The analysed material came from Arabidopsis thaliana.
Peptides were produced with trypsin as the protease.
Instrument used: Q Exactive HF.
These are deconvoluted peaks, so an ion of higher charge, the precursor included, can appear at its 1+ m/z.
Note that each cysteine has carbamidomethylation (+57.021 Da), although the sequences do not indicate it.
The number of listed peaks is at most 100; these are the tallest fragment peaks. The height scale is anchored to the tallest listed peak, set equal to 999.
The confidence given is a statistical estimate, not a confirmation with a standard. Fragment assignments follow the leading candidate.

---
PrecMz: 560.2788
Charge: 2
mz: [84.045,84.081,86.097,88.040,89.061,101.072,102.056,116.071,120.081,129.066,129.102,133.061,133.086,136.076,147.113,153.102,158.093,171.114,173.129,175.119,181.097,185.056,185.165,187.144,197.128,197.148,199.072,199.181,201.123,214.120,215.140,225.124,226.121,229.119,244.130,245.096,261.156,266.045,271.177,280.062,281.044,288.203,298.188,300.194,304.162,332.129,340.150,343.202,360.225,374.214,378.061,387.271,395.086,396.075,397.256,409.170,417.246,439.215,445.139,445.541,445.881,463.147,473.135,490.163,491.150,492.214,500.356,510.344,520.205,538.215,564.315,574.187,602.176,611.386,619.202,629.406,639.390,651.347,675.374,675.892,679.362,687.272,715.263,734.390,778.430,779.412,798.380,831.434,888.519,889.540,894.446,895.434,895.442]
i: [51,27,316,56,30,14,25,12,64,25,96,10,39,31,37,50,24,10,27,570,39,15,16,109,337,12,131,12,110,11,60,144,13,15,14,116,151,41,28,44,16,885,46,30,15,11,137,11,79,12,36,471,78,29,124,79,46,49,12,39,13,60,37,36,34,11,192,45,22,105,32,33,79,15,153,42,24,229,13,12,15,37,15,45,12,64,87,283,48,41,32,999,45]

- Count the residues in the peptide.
  Residues: 9.

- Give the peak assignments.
  175.119 → y1
304.162 → y2
417.246 → y3
564.315 → y4
651.347 → y5
798.380 → y6
895.434 → y7
225.124 → b2
158.093 → y1-NH3
831.434 → y7-CH4SO
439.215 → y7-H2O^2+
84.045 → a1
197.128 → a2
332.129 → internal PM(+15.99)S
86.097 → imm L/I
101.072 → imm Q
102.056 → imm E
120.081 → imm F

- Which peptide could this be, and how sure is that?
  * (-17.03)-QIPM(+15.99)SFLER, probability 0.99

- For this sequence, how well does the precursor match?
  Since the calculated m/z is 560.2788, the error works out to 0.0 ppm.

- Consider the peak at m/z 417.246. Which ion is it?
  That's y3 at m/z 417.246, in other words the last 3 residues (LER), charge 1+.

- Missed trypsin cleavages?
  Missed cleavages: none.